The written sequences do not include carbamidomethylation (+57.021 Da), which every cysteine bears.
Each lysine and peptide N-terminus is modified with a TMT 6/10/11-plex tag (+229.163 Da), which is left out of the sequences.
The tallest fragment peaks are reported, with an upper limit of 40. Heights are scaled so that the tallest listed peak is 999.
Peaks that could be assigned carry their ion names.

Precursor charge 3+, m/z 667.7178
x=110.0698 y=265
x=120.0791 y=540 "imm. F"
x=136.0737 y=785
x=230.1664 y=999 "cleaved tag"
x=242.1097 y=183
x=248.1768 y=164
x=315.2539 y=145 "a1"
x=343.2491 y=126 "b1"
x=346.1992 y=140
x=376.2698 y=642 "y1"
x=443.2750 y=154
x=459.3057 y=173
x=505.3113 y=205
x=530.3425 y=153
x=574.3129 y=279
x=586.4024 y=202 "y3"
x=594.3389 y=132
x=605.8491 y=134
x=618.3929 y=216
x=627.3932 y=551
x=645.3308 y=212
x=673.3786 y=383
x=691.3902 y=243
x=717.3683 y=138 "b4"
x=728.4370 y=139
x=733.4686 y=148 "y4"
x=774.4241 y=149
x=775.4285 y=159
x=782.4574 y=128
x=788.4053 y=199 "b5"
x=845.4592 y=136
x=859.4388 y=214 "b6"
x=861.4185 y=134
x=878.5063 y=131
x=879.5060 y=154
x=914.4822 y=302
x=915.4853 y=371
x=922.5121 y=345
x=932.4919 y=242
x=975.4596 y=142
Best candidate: IMENAAPGVRFPLK - firm
Elemental formula: C86[13C]8H155N21[15N]2O22S; Monoisotopic mass: 2000.1647 Da; Precursor mass error: -16.5 ppm; Share of listed intensity explained: 33%; Backbone bonds with an ion: 7 of 13; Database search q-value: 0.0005; Protein match: Protocadherin gamma subfamily A, 7 (Pcdhga7, Q6DD96); Residues: 144-157; Organism: Mus musculus; Residues whose order the peaks leave open: M2-N4, P7-R10, P12-L13

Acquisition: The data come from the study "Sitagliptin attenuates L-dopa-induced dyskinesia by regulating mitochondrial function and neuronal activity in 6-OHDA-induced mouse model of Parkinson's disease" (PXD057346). Species sampled: Mus musculus. Experimental condition: run type: fraction series; material: striatum; mixed conditions: vehicle + L-dopa and sitagliptin + L-dopa; fraction: fraction 01. Enzyme used for proteolysis: trypsin. The instrument in this experiment was Orbitrap Exploris 240; ions were fragmented by HCD.